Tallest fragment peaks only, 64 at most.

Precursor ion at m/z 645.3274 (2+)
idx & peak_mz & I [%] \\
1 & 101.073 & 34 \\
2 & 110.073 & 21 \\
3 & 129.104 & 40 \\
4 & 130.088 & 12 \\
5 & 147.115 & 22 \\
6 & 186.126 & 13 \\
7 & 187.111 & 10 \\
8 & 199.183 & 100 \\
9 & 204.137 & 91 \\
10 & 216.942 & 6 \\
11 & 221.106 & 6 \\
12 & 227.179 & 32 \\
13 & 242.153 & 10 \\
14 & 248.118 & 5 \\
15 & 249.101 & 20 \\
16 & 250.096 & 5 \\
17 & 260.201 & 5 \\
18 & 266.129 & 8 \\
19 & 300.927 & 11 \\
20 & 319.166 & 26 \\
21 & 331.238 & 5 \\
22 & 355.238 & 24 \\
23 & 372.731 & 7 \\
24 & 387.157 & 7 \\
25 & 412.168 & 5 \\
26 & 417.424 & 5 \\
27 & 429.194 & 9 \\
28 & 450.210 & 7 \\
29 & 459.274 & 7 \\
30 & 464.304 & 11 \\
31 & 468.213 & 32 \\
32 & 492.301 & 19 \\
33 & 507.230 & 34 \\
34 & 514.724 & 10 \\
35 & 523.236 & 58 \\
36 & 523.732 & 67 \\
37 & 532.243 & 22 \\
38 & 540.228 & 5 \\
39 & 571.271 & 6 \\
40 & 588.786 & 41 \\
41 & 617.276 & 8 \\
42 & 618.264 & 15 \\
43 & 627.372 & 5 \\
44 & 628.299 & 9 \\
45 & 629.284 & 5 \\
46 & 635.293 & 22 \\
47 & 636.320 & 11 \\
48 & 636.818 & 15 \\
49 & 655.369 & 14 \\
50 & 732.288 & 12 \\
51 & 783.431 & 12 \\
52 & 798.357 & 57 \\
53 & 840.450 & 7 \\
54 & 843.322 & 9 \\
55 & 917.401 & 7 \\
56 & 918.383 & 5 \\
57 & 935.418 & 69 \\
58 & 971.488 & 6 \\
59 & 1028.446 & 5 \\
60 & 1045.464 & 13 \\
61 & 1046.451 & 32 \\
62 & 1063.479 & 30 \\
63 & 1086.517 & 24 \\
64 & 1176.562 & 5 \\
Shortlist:
1) IIQHYQGMDGK (confident)
Molecular formula: C56H88N16O17S | Calculated monoisotopic mass: 1288.6234 Da | Mass error: +13.0 ppm | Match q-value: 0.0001 | From protein: Glutamine--fructose-6-phosphate aminotransferase [isomerizing] (glmS, A0AAW9JYT9) | Location: 268-278 | Stretches of unproven order: none
Peak identities: 199.183 a2, 204.137 y2, 935.418 y8, 523.732 y9-NH3^2, 523.236 y9-H2O^2, 798.357 y7, 588.786 y10^2, 129.104 y1-H2O, 101.073 imm. Q, 507.230 y5, 468.213 y8^2, 227.179 b2, 1046.451 y9-NH3, 1063.479 y9, 319.166 y3, 1086.517 b9, 355.238 b3, 635.293 y6, 532.243 y9^2, 147.115 y1, 110.073 imm. H, 492.301 b4, 636.818 precursor-NH3^2, 618.264 y6-NH3, 655.369 b5, 186.126 y2-H2O, 1045.464 y9-H2O, 783.431 b6, 130.088 y1-NH3, 464.304 a4, 636.320 precursor-H2O^2, 242.153 int IQ, 187.111 y2-NH3, 429.194 int QHY, 266.129 int QH, 617.276 y6-H2O, 917.401 y8-H2O, 840.450 b7, 450.210 y4, 971.488 b8, 627.372 a5, 918.383 y8-NH3, 1176.562 y10

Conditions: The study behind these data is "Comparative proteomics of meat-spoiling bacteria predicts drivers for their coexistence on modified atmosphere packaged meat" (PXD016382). Sample details: material: bacterial cells; medium: meat simulation medium; time: exponential growth phase. Protein digestion was performed with trypsin. Acquisition: HCD on Q Exactive HF-X.